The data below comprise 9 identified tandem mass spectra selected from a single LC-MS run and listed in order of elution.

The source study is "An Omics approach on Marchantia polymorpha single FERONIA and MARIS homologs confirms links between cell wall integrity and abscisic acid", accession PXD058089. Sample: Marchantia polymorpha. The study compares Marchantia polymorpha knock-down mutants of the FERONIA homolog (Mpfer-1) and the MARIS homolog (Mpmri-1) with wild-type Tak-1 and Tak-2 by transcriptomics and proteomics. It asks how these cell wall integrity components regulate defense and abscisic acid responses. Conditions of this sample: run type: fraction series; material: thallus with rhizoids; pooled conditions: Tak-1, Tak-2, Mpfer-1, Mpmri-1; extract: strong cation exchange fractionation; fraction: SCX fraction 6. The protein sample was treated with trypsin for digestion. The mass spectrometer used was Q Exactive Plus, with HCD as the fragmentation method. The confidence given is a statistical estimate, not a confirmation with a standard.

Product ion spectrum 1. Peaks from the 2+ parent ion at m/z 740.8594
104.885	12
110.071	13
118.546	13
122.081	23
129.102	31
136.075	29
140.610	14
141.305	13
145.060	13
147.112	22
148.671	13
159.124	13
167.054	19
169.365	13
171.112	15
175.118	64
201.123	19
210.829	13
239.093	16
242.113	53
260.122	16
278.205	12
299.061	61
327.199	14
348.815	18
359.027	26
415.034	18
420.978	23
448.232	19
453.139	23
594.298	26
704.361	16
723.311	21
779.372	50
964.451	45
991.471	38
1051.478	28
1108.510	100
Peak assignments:
175.12	y1
594.30	y6
779.37	y8
964.45	y10
1051.48	y11
1108.51	y12
260.12	b3
242.11	b3-H2O
145.06	int. GS
171.11	int. LG
201.12	int. SL
Peptide call: ATSLGSGQGQGGAFSR (prob. 90%)
Monoisotopic mass: 1479.7066 Da; Intensity explained: 44%

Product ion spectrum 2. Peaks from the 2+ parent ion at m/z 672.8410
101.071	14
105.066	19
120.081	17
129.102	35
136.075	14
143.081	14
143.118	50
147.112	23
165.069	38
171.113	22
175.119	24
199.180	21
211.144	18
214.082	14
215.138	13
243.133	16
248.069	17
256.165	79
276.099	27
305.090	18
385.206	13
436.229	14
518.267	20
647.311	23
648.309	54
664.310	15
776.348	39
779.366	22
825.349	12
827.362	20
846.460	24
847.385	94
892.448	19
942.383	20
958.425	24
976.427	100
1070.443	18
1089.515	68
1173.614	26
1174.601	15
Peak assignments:
175.12	y1
518.27	y4
647.31	y5
776.35	y6
847.39	y7
976.43	y8
1089.52	y9
143.08	b2
256.17	b3
958.43	y8-H2O
215.14	int. LE-CO
243.13	int. LE
101.07	immonium Q
Peptide call: AAILEAEENTQR (prob. 99%)
Monoisotopic mass: 1343.6681 Da; Intensity explained: 47%

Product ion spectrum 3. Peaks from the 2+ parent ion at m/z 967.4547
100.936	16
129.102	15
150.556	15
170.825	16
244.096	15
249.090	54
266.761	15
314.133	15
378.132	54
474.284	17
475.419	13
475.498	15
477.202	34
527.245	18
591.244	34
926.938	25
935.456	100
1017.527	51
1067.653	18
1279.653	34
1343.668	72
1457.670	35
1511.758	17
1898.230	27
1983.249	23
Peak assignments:
1343.67	y11
249.09	b2
378.13	b3
477.20	b4
591.24	b5
129.10	y1-H2O
314.13	b3-CH4SO
527.25	b5-CH4SO
935.46	precursor-CH4SO++
Peptide call: TM[Oxidation]EVNPDNPIM[Oxidation]DELRK (prob. 90%)
Monoisotopic mass: 1932.8921 Da; Intensity explained: 53%

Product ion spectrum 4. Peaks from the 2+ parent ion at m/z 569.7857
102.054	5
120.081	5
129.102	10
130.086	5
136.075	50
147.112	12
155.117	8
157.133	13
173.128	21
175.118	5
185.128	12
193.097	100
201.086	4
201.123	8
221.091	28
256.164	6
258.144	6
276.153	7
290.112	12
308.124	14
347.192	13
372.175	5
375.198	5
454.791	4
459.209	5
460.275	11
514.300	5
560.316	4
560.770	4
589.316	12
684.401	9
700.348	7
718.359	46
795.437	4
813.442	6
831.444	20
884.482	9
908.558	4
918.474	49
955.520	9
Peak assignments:
147.11	y1
276.15	y2
347.19	y3
460.28	y4
589.32	y5
718.36	y6
831.44	y7
918.47	y8
221.09	b2
308.12	b3
129.10	y1-H2O
130.09	y1-NH3
258.14	y2-H2O
700.35	y6-H2O
290.11	b3-H2O
193.10	a2
173.13	int. SI-CO
201.09	int. AE
201.12	int. SI
372.18	int. IEE
459.21	int. SIEE
102.05	immonium E
136.08	immonium Y
Peptide call: GYSIEELAEK (prob. 99%)
Monoisotopic mass: 1137.5554 Da; Intensity explained: 80%
Looks chimeric with: ALAAELGPEIR (2+), giving y1 175.12, b2 185.13, b3 256.16, y4 514.30, y6 684.40, y7 813.44, y8 884.48, y9 955.52

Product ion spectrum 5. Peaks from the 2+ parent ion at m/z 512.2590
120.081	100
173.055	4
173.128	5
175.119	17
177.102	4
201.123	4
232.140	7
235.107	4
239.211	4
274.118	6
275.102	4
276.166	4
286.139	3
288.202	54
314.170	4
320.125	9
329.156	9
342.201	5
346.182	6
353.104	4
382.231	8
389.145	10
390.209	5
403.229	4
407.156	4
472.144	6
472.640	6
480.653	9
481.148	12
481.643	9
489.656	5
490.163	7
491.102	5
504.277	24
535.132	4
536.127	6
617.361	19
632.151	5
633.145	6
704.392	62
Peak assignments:
175.12	y1
288.20	y2
403.23	y3
504.28	y4
617.36	y5
704.39	y6
173.06	b2
320.13	b3
407.16	b4
389.15	b4-H2O
173.13	int. SI-CO
201.12	int. SI
235.11	int. FS
120.08	immonium F
Peptide call: DGFSITDIR (prob. 99%)
Monoisotopic mass: 1022.5033 Da; Intensity explained: 68%

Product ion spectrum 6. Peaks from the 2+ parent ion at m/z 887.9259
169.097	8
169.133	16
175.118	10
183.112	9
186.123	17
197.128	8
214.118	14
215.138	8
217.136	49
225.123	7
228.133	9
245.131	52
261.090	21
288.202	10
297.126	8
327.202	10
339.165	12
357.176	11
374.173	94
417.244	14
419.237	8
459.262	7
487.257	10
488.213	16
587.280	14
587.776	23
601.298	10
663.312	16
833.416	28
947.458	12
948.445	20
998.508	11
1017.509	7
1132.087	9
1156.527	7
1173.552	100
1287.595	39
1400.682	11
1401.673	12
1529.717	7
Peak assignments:
175.12	y1
288.20	y2
417.24	y3
663.31	y5
833.42	y7
947.46	y8
1173.55	y10
587.28	y10++
1287.60	y11
1400.68	y12
1529.72	y13
245.13	b2
374.17	b3
487.26	b4
601.30	b5
1156.53	y10-NH3
217.14	a2
459.26	a4
228.13	int. IN
261.09	int. ME
339.17	int. EIN-H2O
357.18	int. EIN
488.21	int. MEIN
587.78	y10++ isotope
Peptide call: IMEINPENGIMDELR as its M+1 isotope (prob. 90%)
Monoisotopic mass: 1772.8437 Da; Intensity explained: 77%

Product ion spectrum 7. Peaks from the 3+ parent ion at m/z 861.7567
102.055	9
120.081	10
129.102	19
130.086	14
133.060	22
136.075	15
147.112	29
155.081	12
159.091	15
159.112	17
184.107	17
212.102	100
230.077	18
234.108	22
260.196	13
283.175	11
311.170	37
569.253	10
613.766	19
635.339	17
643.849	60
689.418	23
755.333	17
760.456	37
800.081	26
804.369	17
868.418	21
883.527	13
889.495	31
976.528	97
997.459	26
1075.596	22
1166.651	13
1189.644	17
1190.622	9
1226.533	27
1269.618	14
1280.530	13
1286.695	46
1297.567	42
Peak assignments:
147.11	y1
260.20	y2
689.42	y6
760.46	y7
889.50	y8
976.53	y9
1075.60	y10
1189.64	y11
1286.70	y12
643.85	y12++
755.33	b6
868.42	b7
997.46	b8
1226.53	b10
1297.57	b11
129.10	y1-H2O
130.09	y1-NH3
635.34	y12-NH3++
1280.53	b11-NH3
184.11	int. PN-CO
212.10	int. PN
230.08	int. ND
311.17	int. PNV
569.25	int. PLNED
102.06	immonium E
159.09	immonium W
Peptide call: WPLNEDLENDAPNVSEASTQLIK (prob. 98%)
Monoisotopic mass: 2582.2500 Da; Intensity explained: 78%

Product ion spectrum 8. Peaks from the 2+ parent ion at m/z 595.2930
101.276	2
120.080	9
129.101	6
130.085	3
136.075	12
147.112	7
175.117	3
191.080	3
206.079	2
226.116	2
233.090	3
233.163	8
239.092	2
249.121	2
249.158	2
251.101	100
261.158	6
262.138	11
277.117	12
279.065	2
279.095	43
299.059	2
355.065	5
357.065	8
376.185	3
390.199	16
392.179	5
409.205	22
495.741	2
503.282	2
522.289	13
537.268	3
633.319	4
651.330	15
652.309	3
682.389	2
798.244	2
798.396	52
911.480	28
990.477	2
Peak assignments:
147.11	y1
262.14	y2
409.21	y3
522.29	y4
651.33	y5
798.40	y6
911.48	y7
279.10	b2
392.18	b3
129.10	y1-H2O
130.09	y1-NH3
633.32	y5-H2O
251.10	a2
233.16	int. IF-CO
249.12	int. FE-CO
261.16	int. IF
277.12	int. FE
376.19	int. IFD
390.20	int. IFE
503.28	int. IFEI
537.27	int. FEIF
120.08	immonium F
136.08	immonium Y
Peptide call: DYIFEIFDK (prob. 99%)
Monoisotopic mass: 1188.5703 Da; Intensity explained: 90%

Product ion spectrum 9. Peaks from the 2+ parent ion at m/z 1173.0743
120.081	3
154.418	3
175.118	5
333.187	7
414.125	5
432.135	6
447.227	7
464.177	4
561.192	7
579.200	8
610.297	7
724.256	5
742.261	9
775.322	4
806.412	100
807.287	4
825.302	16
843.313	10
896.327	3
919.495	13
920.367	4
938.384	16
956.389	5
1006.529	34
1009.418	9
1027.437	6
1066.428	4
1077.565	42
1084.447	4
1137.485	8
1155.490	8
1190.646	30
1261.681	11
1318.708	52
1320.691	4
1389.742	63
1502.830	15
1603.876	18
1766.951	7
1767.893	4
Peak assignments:
175.12	y1
333.19	y3
447.23	y4
610.30	y5
806.41	y7
919.50	y8
1006.53	y9
1077.57	y10
1190.65	y11
1261.68	y12
1318.71	y13
1389.74	y14
1502.83	y15
1603.88	y16
1766.95	y17
432.14	b5
579.20	b6
742.26	b7
843.31	b8
956.39	b9
1027.44	b10
1084.45	b11
1155.49	b12
414.13	b5-H2O
561.19	b6-H2O
724.26	b7-H2O
825.30	b8-H2O
938.38	b9-H2O
1009.42	b10-H2O
1137.49	b12-H2O
120.08	immonium F
Peptide call: DGSGDFYTIAGALASIPVYNSAR (prob. 99%)
Monoisotopic mass: 2344.1335 Da; Intensity explained: 94%